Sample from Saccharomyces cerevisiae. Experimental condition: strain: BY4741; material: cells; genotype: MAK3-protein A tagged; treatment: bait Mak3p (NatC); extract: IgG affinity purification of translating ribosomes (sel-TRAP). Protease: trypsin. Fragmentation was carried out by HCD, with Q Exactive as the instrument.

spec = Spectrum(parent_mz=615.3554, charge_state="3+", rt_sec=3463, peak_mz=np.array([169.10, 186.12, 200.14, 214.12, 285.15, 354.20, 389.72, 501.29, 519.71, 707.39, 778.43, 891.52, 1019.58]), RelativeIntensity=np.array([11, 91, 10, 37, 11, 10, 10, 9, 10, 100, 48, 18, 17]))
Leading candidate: NVASLNLLQLAPGAHLGR (0.90)
Molecular formula: C81H138N26O23
Theoretical neutral mass: 1843.0428 Da
Mass error: +0.8 ppm
Matched intensity: 92%
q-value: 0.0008
Neutral mass: 1843.044 Da
Ion assignments: 169.10 int(AP); 186.12 a2; 214.12 b2; 285.15 b3; 354.20 y7^2; 389.72 y8^2; 707.39 y7; 778.43 y8; 891.52 y9; 1019.58 y10